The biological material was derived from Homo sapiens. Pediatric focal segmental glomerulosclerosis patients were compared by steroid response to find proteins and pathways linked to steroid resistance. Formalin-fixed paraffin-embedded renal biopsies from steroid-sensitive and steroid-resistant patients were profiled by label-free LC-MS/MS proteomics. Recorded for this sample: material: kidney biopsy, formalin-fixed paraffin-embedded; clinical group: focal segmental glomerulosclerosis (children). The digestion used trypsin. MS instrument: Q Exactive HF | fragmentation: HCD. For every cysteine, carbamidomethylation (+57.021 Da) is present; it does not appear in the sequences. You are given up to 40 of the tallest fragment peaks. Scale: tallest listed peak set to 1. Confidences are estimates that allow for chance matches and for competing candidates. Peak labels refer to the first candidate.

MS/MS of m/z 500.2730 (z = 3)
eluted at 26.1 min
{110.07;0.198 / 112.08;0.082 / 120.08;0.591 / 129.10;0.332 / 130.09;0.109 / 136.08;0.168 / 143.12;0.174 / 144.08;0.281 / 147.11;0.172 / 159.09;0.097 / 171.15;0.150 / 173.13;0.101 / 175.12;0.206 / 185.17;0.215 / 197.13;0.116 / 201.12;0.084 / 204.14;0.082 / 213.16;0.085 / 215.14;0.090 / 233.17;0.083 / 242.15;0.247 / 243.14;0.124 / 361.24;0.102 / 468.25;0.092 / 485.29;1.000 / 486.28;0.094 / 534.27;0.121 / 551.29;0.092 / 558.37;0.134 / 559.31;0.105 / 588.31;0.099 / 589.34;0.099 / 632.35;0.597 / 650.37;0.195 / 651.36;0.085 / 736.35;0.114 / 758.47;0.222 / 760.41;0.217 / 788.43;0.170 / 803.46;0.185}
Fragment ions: {"147.11": "y1 +K", "204.14": "y2 +G", "736.35": "y7", "650.37": "b5", "129.10": "y1-H2O", "130.09": "y1-NH3", "534.27": "b4-NH3", "632.35": "b5-H2O", "120.08": "imm F"}
Interpretation: K[+14.0157]FFNVLTTNTDGK (uncertain, 40%)
Precursor neutral mass: 1497.797 Da